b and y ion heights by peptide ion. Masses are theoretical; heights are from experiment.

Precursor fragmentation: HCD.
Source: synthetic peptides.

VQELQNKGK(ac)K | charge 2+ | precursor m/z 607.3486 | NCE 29
Masse 147.1128, Int. 240 y1;
Masse 228.1343, Int. 739 b2;
Masse 317.2183, Int. 70 y2;
Masse 357.1768, Int. 370 b3;
Masse 374.2398, Int. 210 y3;
Masse 429.2638, Int. 70 y7^2+;
Masse 470.2609, Int. 80 b4;
Masse 493.7851, Int. 250 y8^2+;
Masse 502.3347, Int. 110 y4;
Masse 557.8144, Int. 380 y9^2+;
Masse 616.3777, Int. 260 y5;
Masse 744.4363, Int. 260 y6;
Masse 840.4574, Int. 90 b7;
Masse 857.5203, Int. 420 y7;
Masse 897.4789, Int. 20 b8;
Masse 986.5629, Int. 999 y8;
Masse 1067.5844, Int. 120 b9

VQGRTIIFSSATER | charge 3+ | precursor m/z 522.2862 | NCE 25
Masse 175.1190, Int. 67 y1;
Masse 228.1343, Int. 150 b2;
Masse 282.1428, Int. 33 y5^2+;
Masse 304.1616, Int. 33 y2;
Masse 325.6588, Int. 83 y6^2+;
Masse 328.1979, Int. 200 b6^2+;
Masse 384.7400, Int. 250 b7^2+;
Masse 399.1931, Int. 150 y7^2+;
Masse 405.2092, Int. 216 y3;
Masse 455.7351, Int. 17 y8^2+;
Masse 458.2742, Int. 100 b8^2+;
Masse 476.2463, Int. 300 y4;
Masse 501.7902, Int. 67 b9^2+;
Masse 542.3045, Int. 33 b5;
Masse 563.2784, Int. 616 y5;
Masse 650.3104, Int. 999 y6;
Masse 655.3886, Int. 549 b6;
Masse 669.3622, Int. 766 y12^2+;
Masse 733.3915, Int. 383 y13^2+;
Masse 768.4727, Int. 616 b7;
Masse 797.3788, Int. 699 y7;
Masse 910.4629, Int. 83 y8;
Masse 915.5411, Int. 133 b8;
Masse 1002.5731, Int. 33 b9

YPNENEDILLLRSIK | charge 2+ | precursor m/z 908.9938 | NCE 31
Masse 147.1128, Int. 110 y1;
Masse 260.1969, Int. 20 y2;
Masse 261.1234, Int. 190 b2;
Masse 347.2289, Int. 80 y3;
Masse 375.1663, Int. 80 b3;
Masse 503.3300, Int. 220 y4;
Masse 504.2089, Int. 160 b4;
Masse 616.4141, Int. 200 y5;
Masse 618.2518, Int. 80 b5;
Masse 657.3930, Int. 20 y11^2+;
Masse 721.9143, Int. 50 y12^2+;
Masse 729.4981, Int. 260 y6;
Masse 735.8830, Int. 40 b12^2+;
Masse 747.2944, Int. 90 b6;
Masse 778.9358, Int. 230 y13^2+;
Masse 827.4622, Int. 999 y14^2+;
Masse 835.9410, Int. 130 b14^2+;
Masse 842.5822, Int. 300 y7;
Masse 862.3214, Int. 210 b7;
Masse 955.6663, Int. 290 y8;
Masse 975.4054, Int. 40 b8;
Masse 1070.6932, Int. 220 y9;
Masse 1088.4895, Int. 20 b9;
Masse 1199.7358, Int. 130 y10;
Masse 1201.5735, Int. 20 b10;
Masse 1313.7787, Int. 230 y11;
Masse 1442.8213, Int. 120 y12;
Masse 1470.7587, Int. 20 b12;
Masse 1556.8643, Int. 160 y13

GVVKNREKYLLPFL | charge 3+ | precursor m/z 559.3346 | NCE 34
Masse 132.1019, Int. 549 y1;
Masse 157.0972, Int. 250 b2;
Masse 256.1656, Int. 70 b3;
Masse 279.1703, Int. 300 y2;
Masse 376.2231, Int. 380 y3;
Masse 392.2272, Int. 10 b7^2+;
Masse 456.2747, Int. 60 b8^2+;
Masse 489.3072, Int. 20 y4;
Masse 498.3035, Int. 10 b5;
Masse 537.8063, Int. 100 b9^2+;
Masse 594.3484, Int. 410 b10^2+;
Masse 646.8717, Int. 20 y10^2+;
Masse 650.8904, Int. 999 b11^2+;
Masse 654.4045, Int. 60 b6;
Masse 699.4168, Int. 160 b12^2+;
Masse 710.9192, Int. 50 y11^2+;
Masse 760.4534, Int. 30 y12^2+;
Masse 772.9510, Int. 190 b13^2+;
Masse 783.4471, Int. 40 b7;
Masse 911.5421, Int. 30 b8;
Masse 1074.6055, Int. 30 b9;
Masse 1187.6896, Int. 30 b10;
Masse 1300.7736, Int. 40 b11

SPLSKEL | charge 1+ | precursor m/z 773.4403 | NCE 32
Masse 185.0921, Int. 629 b2;
Masse 261.1445, Int. 70 y2;
Masse 298.1761, Int. 839 b3;
Masse 385.2082, Int. 929 b4;
Masse 389.2395, Int. 679 y3;
Masse 476.2715, Int. 729 y4;
Masse 513.3031, Int. 739 b5;
Masse 589.3555, Int. 80 y5;
Masse 642.3457, Int. 999 b6;
Masse 686.4083, Int. 160 y6

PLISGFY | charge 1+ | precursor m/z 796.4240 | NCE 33
Masse 182.0812, Int. 70 y1;
Masse 211.1441, Int. 999 b2;
Masse 324.2282, Int. 230 b3;
Masse 329.1496, Int. 100 y2;
Masse 411.2602, Int. 160 b4;
Masse 468.2816, Int. 130 b5;
Masse 473.2031, Int. 40 y4;
Masse 586.2871, Int. 50 y5;
Masse 615.3501, Int. 120 b6

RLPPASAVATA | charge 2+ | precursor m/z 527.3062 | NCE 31
Masse 191.1026, Int. 390 y2;
Masse 262.1397, Int. 60 y3;
Masse 270.1924, Int. 60 b2;
Masse 311.6872, Int. 20 b6^2+;
Masse 347.2057, Int. 220 b7^2+;
Masse 396.7400, Int. 260 b8^2+;
Masse 432.2585, Int. 90 b9^2+;
Masse 482.7823, Int. 70 b10^2+;
Masse 535.3351, Int. 50 b5;
Masse 622.3671, Int. 110 b6;
Masse 693.4042, Int. 999 b7;
Masse 792.4727, Int. 500 b8;
Masse 863.5098, Int. 559 b9

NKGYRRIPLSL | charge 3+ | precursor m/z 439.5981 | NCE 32
Masse 132.1019, Int. 250 y1;
Masse 219.1339, Int. 210 y2;
Masse 243.1452, Int. 10 b2;
Masse 388.2197, Int. 50 b6^2+;
Masse 429.2708, Int. 40 y4;
Masse 444.7617, Int. 10 b7^2+;
Masse 493.2881, Int. 40 b8^2+;
Masse 509.3138, Int. 30 y8^2+;
Masse 537.8246, Int. 999 y9^2+;
Masse 549.8302, Int. 200 b9^2+;
Masse 593.3462, Int. 280 b10^2+;
Masse 601.8720, Int. 589 y10^2+

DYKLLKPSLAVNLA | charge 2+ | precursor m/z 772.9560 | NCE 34
Masse 203.1390, Int. 280 y2;
Masse 279.0975, Int. 100 b2;
Masse 317.1819, Int. 70 y3;
Masse 407.1925, Int. 250 b3;
Masse 416.2504, Int. 30 y4;
Masse 520.2766, Int. 999 b4;
Masse 565.3344, Int. 150 b10^2+;
Masse 614.8687, Int. 130 b11^2+;
Masse 633.3607, Int. 819 b5;
Masse 671.8901, Int. 210 b12^2+;
Masse 728.4321, Int. 30 b13^2+;
Masse 761.4556, Int. 150 b6;
Masse 784.4564, Int. 80 y8;
Masse 858.5084, Int. 40 b7;
Masse 912.5513, Int. 100 y9;
Masse 945.5404, Int. 30 b8;
Masse 1025.6354, Int. 80 y10;
Masse 1058.6245, Int. 80 b9;
Masse 1129.6616, Int. 210 b10;
Masse 1138.7194, Int. 40 y11;
Masse 1228.7300, Int. 190 b11;
Masse 1342.7729, Int. 90 b12

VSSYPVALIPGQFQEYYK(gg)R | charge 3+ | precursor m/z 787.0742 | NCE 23
Masse 175.1190, Int. 20 y1;
Masse 187.1077, Int. 90 b2;
Masse 274.1397, Int. 60 b3;
Masse 417.2568, Int. 20 y2;
Masse 437.2031, Int. 90 b4;
Masse 534.2559, Int. 10 b5;
Masse 574.2802, Int. 30 y7^2+;
Masse 580.3202, Int. 30 y3;
Masse 633.3243, Int. 20 b6;
Masse 704.3614, Int. 30 b7;
Masse 715.3466, Int. 689 y10^2+;
Masse 743.3835, Int. 50 y4;
Masse 771.8886, Int. 220 y11^2+;
Masse 817.4454, Int. 40 b8;
Masse 828.4307, Int. 60 y12^2+;
Masse 863.9492, Int. 110 y13^2+;
Masse 872.4261, Int. 50 y5;
Masse 913.4834, Int. 50 y14^2+;
Masse 930.5295, Int. 40 b9;
Masse 962.0098, Int. 999 y15^2+;
Masse 1000.4847, Int. 40 y6;
Masse 1043.5415, Int. 60 y16^2+;
Masse 1087.0575, Int. 100 y17^2+;
Masse 1130.5735, Int. 50 y18^2+;
Masse 1147.5531, Int. 30 y7;
Masse 1332.6332, Int. 10 y9;
Masse 1429.6859, Int. 300 y10;
Masse 1542.7699, Int. 20 y11